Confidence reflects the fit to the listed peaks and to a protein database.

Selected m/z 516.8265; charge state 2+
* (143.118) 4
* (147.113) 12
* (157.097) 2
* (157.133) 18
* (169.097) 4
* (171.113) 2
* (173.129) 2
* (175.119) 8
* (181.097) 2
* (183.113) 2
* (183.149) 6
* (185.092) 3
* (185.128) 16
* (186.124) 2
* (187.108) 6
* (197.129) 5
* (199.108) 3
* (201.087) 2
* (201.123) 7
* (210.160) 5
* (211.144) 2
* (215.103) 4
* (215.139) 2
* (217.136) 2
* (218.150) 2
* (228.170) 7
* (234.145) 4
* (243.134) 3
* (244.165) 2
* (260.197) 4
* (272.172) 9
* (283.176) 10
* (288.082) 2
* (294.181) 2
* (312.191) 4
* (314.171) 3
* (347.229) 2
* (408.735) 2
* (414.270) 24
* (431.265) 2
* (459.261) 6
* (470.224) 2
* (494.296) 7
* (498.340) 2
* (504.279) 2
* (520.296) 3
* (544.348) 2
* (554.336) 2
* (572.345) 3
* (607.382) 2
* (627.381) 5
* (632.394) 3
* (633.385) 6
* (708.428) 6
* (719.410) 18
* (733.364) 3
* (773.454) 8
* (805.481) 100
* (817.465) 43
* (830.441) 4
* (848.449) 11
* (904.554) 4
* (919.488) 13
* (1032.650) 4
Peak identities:
147.11,y1
210.16,b2-H2O
211.14,b2-NH3
228.17,b2
234.15,y2
294.18,int. PTI-H2O
312.19,int. PTI
347.23,y3
459.26,int. PTIF
494.30,y4
572.35,int. PTIFL
607.38,y5
708.43,y6
805.48,y7
904.55,y8
1032.65,precursor
Possible sequences:
* KVPTIFLSK	confident
Modifications: none; Molecular formula: C50H85N11O12; Calculated monoisotopic mass: 1031.6379 Da; Error: +0.5 ppm; Explained intensity: 37%; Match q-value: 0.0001; Protein match: Phosphofurin acidic cluster sorting protein 1 (Pacs1, Q8K212); Protein positions: 883-891; Order taken from the database: none

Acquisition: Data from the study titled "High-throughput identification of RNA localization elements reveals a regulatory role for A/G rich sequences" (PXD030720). The sample comes from Mus musculus. Recorded for this sample: material: RNA pull-down eluate from differentiated neuronal cell lysate; extract: desthiobiotinylated RNA affinity purification. Peptides were produced with trypsin as the protease. The instrument in this experiment was Q Exactive HF. Peaks come from MaxQuant's processed lists, in which most multiply charged fragments are given as 1+.